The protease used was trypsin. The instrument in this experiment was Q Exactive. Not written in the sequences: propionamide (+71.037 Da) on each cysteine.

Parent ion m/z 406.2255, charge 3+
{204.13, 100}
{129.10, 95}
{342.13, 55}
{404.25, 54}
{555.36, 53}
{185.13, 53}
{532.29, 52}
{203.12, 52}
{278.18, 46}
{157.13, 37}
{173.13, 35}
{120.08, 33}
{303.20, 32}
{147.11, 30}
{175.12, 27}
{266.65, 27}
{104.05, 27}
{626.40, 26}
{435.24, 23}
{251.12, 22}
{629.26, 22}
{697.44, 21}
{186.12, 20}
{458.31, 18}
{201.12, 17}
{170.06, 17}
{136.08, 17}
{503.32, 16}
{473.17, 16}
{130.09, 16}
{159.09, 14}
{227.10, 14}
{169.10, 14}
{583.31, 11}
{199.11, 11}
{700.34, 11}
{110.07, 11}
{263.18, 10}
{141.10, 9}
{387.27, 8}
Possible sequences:
  IKPEDMVTVGK - 99%
Elemental formula: C53H93N13O17S | Calculated mass: 1215.6533 Da | Bonds covered: 6 of 10 | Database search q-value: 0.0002 | Observed mass: 1215.655 Da
Fragment assignments: {"147.11": "y1+", "204.13": "y2+", "303.20": "y3+", "404.25": "y4+", "503.32": "y5+", "583.31": "b5+", "129.10": "y1-H2O+", "130.09": "y1-NH3+", "186.12": "y2-H2O+", "342.13": "int PED", "473.17": "int PEDM", "104.05": "M immonium"}
Probable second peptide in the scan: LAAPAVIR/2 at m/z 405.76, with y1+ 175.12, b2+ 185.13, y3+ 387.27, y4+ 458.31, y5+ 555.36, y6+ 626.40, y7+ 697.44